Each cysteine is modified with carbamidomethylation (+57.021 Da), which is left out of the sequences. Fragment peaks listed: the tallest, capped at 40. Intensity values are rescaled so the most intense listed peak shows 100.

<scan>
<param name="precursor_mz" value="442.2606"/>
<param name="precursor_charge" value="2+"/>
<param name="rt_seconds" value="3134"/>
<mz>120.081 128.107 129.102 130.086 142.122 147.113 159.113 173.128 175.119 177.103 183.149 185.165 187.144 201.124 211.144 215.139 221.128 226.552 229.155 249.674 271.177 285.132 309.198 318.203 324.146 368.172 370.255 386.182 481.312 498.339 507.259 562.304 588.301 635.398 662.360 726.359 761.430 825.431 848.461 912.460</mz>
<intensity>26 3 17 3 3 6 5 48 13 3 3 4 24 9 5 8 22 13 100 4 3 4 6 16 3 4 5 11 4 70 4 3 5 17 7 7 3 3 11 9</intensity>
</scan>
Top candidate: TFHPLIR
ID confidence: 85%
Close rivals: something unlisted 15%
PTMs: none | Elemental formula: C42H66N12O9 | Calculated monoisotopic mass: 882.5076 Da | Matched intensity: 37% | Bonds covered: 3 of 6 | Protein match: UDP-N-acetylglucosamine 2-epimerase (Ferpe_0106, H9U9S5) | Residues: 254-260 | Species: Fervidobacterium pennivorans | Precursor neutral mass: 882.507 Da
Fragment assignments: 120.081: imm F; 175.119: y1; 221.128: a2; 249.674: y4²⁺; 271.177: y2-NH3; 318.203: y5²⁺; 368.172: b3-H2O; 386.182: b3; 481.312: y4-NH3; 498.339: y4; 635.398: y5

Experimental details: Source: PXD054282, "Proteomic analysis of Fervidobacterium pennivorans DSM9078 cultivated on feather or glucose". Source organism: Fervidobacterium pennivorans DSM 9078. Sample conditions: strain: DSM 9078; genome: CP003260. Peptides were produced with trypsin as the protease. Run on Orbitrap Exploris 480.